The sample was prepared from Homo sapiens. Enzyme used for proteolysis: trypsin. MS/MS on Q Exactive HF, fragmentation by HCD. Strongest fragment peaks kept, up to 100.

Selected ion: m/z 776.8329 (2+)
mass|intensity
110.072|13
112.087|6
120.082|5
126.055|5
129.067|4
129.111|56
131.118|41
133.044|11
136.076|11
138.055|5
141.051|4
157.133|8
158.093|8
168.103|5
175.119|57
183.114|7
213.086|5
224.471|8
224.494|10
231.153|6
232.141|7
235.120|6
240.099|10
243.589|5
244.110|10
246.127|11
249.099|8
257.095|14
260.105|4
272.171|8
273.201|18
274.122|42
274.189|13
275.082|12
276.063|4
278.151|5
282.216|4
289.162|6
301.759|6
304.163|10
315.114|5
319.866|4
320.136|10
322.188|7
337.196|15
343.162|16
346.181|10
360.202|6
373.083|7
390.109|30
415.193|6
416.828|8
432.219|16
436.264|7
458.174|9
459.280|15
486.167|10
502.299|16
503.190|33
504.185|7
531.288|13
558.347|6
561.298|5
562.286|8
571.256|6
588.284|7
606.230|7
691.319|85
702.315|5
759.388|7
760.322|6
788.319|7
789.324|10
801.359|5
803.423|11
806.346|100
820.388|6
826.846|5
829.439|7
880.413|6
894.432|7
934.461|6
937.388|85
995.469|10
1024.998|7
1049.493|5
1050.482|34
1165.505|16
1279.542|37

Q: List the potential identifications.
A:
  LC[+57.0215]NDLMN[+0.9840]C[+57.0215]VQER (prob. 99%)

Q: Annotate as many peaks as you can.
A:
| m/z | ion |
|---|---|
| 806.346 | y6 |
| 691.319 | y5 |
| 937.388 | y7 |
| 175.119 | y1 |
| 274.122 | b2 |
| 1279.542 | y10 |
| 503.190 | b4 |
| 390.109 | C[+57.0215]ND internal |
| 432.219 | y3 |
| 343.162 | NDL internal |
| 1165.505 | y9 |
| 531.288 | y4 |
| 275.082 | C[+57.0215]N internal |
| 246.127 | a2 |
| 133.044 | immonium C(cam) |
| 486.167 | b4-NH3 |
| 304.163 | y2 |
| 789.324 | y6-NH3 |
| 158.093 | y1-NH3 |
| 112.087 | immonium R-NH3 |
| 415.193 | y3-NH3 |
| 260.105 | C[+57.0215]V internal |
| 276.063 | N[+0.9840]C[+57.0215] internal |